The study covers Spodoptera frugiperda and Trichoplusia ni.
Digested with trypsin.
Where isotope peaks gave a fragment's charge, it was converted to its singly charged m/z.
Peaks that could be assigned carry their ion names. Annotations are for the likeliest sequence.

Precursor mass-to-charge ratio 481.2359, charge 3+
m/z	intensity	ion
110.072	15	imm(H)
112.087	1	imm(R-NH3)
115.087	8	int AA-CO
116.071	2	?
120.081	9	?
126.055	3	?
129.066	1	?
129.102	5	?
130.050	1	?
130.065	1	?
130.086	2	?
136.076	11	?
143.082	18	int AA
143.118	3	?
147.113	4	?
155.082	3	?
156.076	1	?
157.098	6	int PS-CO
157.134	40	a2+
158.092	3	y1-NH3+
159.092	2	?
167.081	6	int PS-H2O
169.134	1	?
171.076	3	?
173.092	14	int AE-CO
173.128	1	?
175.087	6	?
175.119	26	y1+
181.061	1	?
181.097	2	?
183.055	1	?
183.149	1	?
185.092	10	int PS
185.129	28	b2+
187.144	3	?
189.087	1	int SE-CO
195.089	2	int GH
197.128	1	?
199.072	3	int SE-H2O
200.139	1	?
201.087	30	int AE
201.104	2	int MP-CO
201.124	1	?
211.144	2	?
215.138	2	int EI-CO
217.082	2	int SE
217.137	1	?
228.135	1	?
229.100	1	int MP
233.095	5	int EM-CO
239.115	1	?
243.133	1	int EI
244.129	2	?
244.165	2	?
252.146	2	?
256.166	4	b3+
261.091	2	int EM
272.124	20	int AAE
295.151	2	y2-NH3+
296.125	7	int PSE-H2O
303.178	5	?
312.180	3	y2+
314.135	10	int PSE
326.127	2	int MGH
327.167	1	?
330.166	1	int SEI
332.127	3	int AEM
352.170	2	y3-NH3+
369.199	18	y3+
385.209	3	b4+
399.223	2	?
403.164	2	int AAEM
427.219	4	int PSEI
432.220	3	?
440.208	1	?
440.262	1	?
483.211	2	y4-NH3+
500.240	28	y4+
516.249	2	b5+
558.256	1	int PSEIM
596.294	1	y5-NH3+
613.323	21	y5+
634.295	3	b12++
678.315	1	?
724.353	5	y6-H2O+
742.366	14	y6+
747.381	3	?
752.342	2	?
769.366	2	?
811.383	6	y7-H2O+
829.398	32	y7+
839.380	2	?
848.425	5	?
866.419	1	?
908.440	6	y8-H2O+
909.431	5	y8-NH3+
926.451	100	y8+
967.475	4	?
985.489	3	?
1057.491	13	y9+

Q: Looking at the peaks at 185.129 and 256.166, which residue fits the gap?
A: It works out to 71.037, which fits alanine (A) (residue mass 71.037).

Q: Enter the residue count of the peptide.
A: 13 residues long.

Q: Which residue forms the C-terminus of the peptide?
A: Arginine (R)

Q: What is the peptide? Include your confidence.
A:
- LAAEMPSEIMGHR (high)